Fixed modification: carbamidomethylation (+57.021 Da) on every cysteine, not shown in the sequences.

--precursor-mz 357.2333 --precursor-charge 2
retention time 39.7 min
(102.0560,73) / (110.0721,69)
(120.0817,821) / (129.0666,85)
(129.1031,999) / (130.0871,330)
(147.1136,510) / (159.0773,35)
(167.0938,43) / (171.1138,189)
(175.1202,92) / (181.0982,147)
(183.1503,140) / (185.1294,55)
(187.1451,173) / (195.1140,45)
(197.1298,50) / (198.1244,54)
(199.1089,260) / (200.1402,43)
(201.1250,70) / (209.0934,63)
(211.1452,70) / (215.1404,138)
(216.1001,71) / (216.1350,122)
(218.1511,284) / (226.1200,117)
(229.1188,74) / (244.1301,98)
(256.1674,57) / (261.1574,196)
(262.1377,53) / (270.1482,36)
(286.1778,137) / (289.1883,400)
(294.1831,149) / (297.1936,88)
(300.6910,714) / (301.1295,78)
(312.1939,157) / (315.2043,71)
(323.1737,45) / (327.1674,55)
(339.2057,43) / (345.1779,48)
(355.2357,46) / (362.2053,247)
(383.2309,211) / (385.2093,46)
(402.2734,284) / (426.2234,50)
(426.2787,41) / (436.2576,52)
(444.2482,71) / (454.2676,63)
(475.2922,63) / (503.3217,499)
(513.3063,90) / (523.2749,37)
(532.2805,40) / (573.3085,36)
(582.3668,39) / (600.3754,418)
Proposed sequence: LPTIAAK
Reliability: 99%
Error: +5.2 ppm | Share of listed intensity explained: 66% | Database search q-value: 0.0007 | Source protein: Citrate synthase (CIT1, A0A1D8PSH3) | Position in protein: 208-214 | Residues the ladder does not order: none
What each peak is:
(102.0560,73) "unassigned" / (110.0721,69) "unassigned"
(120.0817,821) "unassigned" / (129.0666,85) "unassigned"
(129.1031,999) "y1-H2O" / (130.0871,330) "y1-NH3"
(147.1136,510) "y1" / (159.0773,35) "unassigned"
(167.0938,43) "unassigned" / (171.1138,189) "int PT-CO"
(175.1202,92) "unassigned" / (181.0982,147) "int PT-H2O"
(183.1503,140) "a2" / (185.1294,55) "int IA"
(187.1451,173) "int TI-CO" / (195.1140,45) "unassigned"
(197.1298,50) "int TI-H2O" / (198.1244,54) "unassigned"
(199.1089,260) "int PT" / (200.1402,43) "y2-H2O"
(201.1250,70) "y2-NH3" / (209.0934,63) "unassigned"
(211.1452,70) "b2" / (215.1404,138) "int TI"
(216.1001,71) "unassigned" / (216.1350,122) "unassigned"
(218.1511,284) "y2" / (226.1200,117) "unassigned"
(229.1188,74) "unassigned" / (244.1301,98) "unassigned"
(256.1674,57) "int IAA" / (261.1574,196) "unassigned"
(262.1377,53) "unassigned" / (270.1482,36) "unassigned"
(286.1778,137) "int TIA" / (289.1883,400) "y3"
(294.1831,149) "b3-H2O" / (297.1936,88) "unassigned"
(300.6910,714) "y6++" / (301.1295,78) "unassigned"
(312.1939,157) "b3" / (315.2043,71) "unassigned"
(323.1737,45) "unassigned" / (327.1674,55) "unassigned"
(339.2057,43) "unassigned" / (345.1779,48) "unassigned"
(355.2357,46) "unassigned" / (362.2053,247) "unassigned"
(383.2309,211) "int PTIA" / (385.2093,46) "unassigned"
(402.2734,284) "y4" / (426.2234,50) "unassigned"
(426.2787,41) "unassigned" / (436.2576,52) "unassigned"
(444.2482,71) "unassigned" / (454.2676,63) "int PTIAA"
(475.2922,63) "unassigned" / (503.3217,499) "y5"
(513.3063,90) "unassigned" / (523.2749,37) "unassigned"
(532.2805,40) "unassigned" / (573.3085,36) "unassigned"
(582.3668,39) "y6-H2O" / (600.3754,418) "y6"
Apparently also in the isolation window: SKVEFLTNK [z=3] - 216.1350 is b2 | 261.1574 is y2 | 315.2043 is b3 | 362.2053 is y3 | 444.2482 is b4 | 475.2922 is y4

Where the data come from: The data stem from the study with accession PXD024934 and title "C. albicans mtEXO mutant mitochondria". The sample comes from Candida albicans. Sample conditions: material: isolated mitochondria; extract: FASP trypsin digest. Digestion was done with trypsin. Run on LTQ Orbitrap Elite, fragmented with HCD.